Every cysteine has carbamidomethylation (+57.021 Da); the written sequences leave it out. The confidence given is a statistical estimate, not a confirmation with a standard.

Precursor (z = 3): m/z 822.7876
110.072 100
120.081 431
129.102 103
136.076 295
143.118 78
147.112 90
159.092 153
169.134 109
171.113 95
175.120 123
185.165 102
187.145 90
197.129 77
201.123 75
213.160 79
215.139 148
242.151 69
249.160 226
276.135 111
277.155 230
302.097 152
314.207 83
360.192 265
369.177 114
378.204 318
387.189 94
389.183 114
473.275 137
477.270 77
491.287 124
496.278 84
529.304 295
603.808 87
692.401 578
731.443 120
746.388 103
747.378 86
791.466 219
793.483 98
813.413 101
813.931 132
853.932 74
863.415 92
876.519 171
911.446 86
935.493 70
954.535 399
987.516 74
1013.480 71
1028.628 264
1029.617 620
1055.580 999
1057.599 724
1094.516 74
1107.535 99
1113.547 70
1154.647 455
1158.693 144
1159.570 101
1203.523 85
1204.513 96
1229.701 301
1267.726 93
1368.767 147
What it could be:
1. VPAALLEVTVADTEPTQTQTLLR 0.60
Peak annotations:
175.12 → y1+ +R
731.44 → y6+
1057.60 → y9+ +PTQ
529.30 → y9++
197.13 → b2+ +VP
793.48 → b8+
1055.58 → y19-H2O++
876.52 → b9-H2O+
169.13 → a2+
387.19 → internal TVAD
Probably mixed in: LYTLVTYVPVTTFK [z=2] - y1+ 147.11, b2+ 277.16, b3+ 378.20, b4+ 491.29, y4+ 496.28, y6+ 692.40, y7+ 791.47, y8+ 954.54, y10+ 1154.65, y11+ 1267.73

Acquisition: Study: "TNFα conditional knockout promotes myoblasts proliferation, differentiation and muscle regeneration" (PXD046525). The sample was prepared from Mus musculus. Recorded for this sample: material: primary myoblasts; genotype: floxed control (Tnf flox); time: 2 days differentiation; extract: cytoplasmic protein fraction. enzyme=trypsin. Note that the data were acquired on Orbitrap Exploris 480 with HCD fragmentation.